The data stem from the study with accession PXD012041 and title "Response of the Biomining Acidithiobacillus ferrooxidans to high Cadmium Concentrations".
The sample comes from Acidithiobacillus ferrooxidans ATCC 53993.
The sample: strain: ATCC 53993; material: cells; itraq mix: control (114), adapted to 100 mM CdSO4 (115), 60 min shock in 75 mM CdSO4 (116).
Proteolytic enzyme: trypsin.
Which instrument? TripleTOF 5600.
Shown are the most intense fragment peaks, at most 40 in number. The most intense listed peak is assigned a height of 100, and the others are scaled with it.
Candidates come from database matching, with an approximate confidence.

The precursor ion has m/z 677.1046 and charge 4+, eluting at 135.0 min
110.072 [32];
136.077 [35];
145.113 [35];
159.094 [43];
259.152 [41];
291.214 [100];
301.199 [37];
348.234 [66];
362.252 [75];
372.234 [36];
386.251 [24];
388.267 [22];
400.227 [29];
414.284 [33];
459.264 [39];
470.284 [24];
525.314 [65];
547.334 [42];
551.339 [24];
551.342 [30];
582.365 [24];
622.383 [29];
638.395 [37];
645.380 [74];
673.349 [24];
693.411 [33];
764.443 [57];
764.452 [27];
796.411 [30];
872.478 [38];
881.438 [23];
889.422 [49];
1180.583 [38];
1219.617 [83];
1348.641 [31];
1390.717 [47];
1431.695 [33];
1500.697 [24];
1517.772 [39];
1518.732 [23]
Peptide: [iTRAQ4plex]-GVIHAAAVIDDALAQNLSEEQIQR [90%]
Modifications: an iTRAQ 4-plex tag on the N-terminus; Molecular formula: C113[13C]3H193N34[15N]O39; Bond coverage: 8 of 23; Taxon: Acidithiobacillus ferrooxidans; Observed mass: 2704.389 Da
Matched peaks: immonium H 110.072, b2 301.199, b3 414.284, b4 551.342, b5 622.383, y5 673.349, b6 693.411, b7 764.452, y7 889.422